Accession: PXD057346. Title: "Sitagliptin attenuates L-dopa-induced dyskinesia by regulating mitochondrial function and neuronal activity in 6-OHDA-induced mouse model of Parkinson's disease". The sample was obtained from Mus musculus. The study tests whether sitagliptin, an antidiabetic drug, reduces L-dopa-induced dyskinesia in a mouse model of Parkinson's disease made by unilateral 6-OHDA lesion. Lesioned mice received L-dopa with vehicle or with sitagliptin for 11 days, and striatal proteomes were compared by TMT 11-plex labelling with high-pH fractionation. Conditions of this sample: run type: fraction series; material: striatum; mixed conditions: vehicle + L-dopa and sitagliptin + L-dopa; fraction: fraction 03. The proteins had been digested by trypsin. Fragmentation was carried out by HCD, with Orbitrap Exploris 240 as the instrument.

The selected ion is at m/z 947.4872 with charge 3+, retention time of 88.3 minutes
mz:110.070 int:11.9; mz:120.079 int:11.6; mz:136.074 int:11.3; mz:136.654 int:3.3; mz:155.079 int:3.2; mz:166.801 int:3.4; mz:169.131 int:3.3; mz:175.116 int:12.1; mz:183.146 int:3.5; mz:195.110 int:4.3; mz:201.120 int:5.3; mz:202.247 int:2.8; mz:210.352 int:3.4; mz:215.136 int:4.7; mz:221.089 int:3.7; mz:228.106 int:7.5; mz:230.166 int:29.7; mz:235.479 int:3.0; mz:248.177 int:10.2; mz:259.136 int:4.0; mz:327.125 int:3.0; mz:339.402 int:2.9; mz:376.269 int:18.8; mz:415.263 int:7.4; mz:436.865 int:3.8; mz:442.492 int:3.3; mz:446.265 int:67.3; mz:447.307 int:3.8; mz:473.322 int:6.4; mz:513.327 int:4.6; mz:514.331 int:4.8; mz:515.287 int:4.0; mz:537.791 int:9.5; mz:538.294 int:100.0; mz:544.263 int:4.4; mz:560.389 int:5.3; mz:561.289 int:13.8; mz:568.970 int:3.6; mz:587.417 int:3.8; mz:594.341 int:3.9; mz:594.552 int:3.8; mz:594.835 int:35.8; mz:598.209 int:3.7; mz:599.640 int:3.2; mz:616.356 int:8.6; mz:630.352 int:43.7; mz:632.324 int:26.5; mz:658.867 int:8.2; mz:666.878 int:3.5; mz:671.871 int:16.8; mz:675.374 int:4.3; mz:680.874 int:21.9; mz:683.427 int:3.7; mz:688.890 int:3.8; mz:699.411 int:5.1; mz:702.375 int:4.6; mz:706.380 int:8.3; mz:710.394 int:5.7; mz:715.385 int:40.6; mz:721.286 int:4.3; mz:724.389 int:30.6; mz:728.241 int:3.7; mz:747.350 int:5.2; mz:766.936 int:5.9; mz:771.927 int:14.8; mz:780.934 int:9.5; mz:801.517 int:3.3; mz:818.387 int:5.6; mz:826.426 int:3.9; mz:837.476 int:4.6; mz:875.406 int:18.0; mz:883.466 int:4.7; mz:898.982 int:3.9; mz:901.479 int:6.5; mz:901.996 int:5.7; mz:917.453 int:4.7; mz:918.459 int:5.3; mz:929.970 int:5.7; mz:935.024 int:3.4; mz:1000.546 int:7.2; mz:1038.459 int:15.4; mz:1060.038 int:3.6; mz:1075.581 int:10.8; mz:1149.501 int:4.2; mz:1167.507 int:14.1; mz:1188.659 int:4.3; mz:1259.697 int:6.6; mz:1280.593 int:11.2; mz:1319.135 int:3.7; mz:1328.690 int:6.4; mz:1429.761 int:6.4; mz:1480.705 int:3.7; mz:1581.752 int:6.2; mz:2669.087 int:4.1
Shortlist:
1. [TMT6plex]-K[TMT6plex]NQMDIATSLLEYGADAN[Deamidated]AVTR | high
Mods: a TMT 6/10/11-plex tag on the N-terminus, a TMT 6/10/11-plex tag on K1 and deamidation on N18 | Theoretical neutral mass: 2839.4792 Da | Mass error: -13.9 ppm | Order not fixed by the main ion series: N2-Q3, M4-D5, A19-T21
Identified fragments:
136.074	imm. Y
175.116	y1
201.120	SL internal
221.089	YG internal
230.166	cleaved tag
259.136	y2-NH3
415.263	b3++
446.265	y4
538.294	b5++
544.263	y5-NH3
561.289	y5
587.417	b1
594.835	b6++
630.352	b7++
632.324	y6
671.871	b8-H2O++
680.874	b8++
715.385	b9-H2O++
724.389	b9++
747.350	y7
771.927	b10-H2O++
780.934	b10++
801.517	a3
818.387	y8
837.476	b11++
875.406	y9
901.996	b12++
1038.459	y10
1075.581	b5
1149.501	y11-H2O
1167.507	y11
1188.659	b6
1259.697	b7
1280.593	y12
1429.761	b9-H2O
1480.705	y14
1581.752	y15